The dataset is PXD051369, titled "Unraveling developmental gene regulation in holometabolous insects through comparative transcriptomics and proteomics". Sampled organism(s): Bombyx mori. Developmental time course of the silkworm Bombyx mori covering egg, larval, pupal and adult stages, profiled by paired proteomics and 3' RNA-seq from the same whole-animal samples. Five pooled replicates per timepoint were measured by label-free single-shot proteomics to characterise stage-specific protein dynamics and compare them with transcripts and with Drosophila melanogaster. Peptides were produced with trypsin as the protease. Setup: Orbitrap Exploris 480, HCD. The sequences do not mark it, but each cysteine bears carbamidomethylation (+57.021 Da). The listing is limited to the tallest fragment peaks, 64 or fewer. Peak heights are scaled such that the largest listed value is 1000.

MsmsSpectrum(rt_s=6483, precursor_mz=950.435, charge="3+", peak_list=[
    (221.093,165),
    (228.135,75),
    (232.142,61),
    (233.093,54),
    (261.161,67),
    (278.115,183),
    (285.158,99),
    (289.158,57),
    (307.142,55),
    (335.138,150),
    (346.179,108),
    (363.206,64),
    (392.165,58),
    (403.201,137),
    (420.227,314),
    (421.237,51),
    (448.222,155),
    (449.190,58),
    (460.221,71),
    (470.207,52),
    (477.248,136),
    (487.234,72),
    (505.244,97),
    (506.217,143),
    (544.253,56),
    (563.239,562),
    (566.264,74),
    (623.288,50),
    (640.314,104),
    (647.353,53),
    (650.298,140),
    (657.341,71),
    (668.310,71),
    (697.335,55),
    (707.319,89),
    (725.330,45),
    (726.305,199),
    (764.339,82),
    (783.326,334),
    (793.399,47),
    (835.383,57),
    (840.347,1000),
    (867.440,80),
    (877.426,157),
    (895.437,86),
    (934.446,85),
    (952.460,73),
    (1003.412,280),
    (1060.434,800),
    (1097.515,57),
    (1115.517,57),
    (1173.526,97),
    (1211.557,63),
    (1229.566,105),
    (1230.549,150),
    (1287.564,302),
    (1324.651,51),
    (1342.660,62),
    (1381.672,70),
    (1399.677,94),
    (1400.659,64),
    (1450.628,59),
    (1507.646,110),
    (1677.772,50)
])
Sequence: GYGGLGYGGLGYGGLGYGGLGYGGYGGGCGR, high
Modifications: only the fixed ones
Chemical formula: C127H177N35O39S
Matched intensity: 85%
Bonds covered: 24 of 30
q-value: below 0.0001
Residues the ladder does not order: G1-Y2, G9-L10, G27-C29, G30-R31
Peaks accounted for:
ion	m/z
b2	221.093
internal GGL	228.135
y2	232.142
b3	278.115
internal GGLG	285.158
a4	307.142
b4	335.138
y8²⁺	392.165
a5	420.227
b5	448.222
a6	477.248
b6-H2O	487.234
b6	505.244
y5	506.217
y6	563.239
a7	640.314
b7-H2O	650.298
b7	668.310
a8	697.335
b8-H2O	707.319
b8	725.330
y7	726.305
b9-H2O	764.339
y8	783.326
y9	840.347
a10	867.440
b10-H2O	877.426
b10	895.437
b11-H2O	934.446
b11	952.460
y10	1003.412
y11	1060.434
b12-H2O	1097.515
b12	1115.517
y12	1173.526
b14-H2O	1211.557
b14	1229.566
y13	1230.549
y14	1287.564
b15-H2O	1324.651
b15	1342.660
b16-H2O	1381.672
b16	1399.677
y15	1450.628
y16	1507.646